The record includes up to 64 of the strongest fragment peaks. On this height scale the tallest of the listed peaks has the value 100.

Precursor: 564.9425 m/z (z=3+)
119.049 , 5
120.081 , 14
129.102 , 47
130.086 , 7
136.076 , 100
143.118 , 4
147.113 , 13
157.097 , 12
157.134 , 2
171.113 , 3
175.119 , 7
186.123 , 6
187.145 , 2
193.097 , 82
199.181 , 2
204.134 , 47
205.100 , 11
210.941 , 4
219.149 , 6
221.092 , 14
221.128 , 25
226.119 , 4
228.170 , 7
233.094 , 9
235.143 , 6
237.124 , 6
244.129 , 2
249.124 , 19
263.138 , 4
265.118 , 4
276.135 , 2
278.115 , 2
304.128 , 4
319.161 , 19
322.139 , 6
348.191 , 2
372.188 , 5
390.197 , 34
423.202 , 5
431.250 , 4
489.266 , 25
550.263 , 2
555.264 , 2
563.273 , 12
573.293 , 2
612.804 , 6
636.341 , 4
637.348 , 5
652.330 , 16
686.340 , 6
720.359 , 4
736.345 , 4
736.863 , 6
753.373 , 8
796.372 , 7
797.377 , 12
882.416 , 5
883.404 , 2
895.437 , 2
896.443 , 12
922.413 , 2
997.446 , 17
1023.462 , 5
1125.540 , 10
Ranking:
  GYTFVKDETYVADGK - very high
PTMs: none | Monoisotopic mass: 1691.8043 Da | Explained intensity: 81% | Bonds covered: 13 of 14 | Observed mass: 1691.806 Da
Ions assigned: y1+ = 147.113 | y2+ = 204.134 | y3+ = 319.161 | y4+ = 390.197 | y5+ = 489.266 | y6+ = 652.330 | y7+ = 753.373 | y8+ = 882.416 | y9+ = 997.446 | y10+ = 1125.540 | y10++ = 563.273 | y11++ = 612.804 | y12++ = 686.340 | y13++ = 736.863 | b2+ = 221.092 | b3+ = 322.139 | y1-H2O+ = 129.102 | y1-NH3+ = 130.086 | y2-H2O+ = 186.123 | y4-H2O+ = 372.188 | y7-NH3+ = 736.345 | b3-H2O+ = 304.128 | b5-H2O+ = 550.263 | a2+ = 193.097 | internal VA-CO = 143.118 | internal VA = 171.113 | internal TF-CO = 221.128 | internal VK = 228.170 | internal YV-CO = 235.143 | internal YT-CO = 237.124 | internal KD = 244.129 | internal TF = 249.124 | internal YV = 263.138 | internal YT = 265.118 | internal TFV = 348.191 | Imm-F = 120.081 | Imm-Y = 136.076

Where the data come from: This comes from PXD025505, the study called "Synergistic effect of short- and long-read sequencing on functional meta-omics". Sample conditions: organism: human gut metagenome; material: feces; clinical group: healthy; extract: protein fraction from sequential DNA/RNA/protein extraction, in-gel tryptic digest. Protease: trypsin. Measurements were performed with Q Exactive HF as the instrument.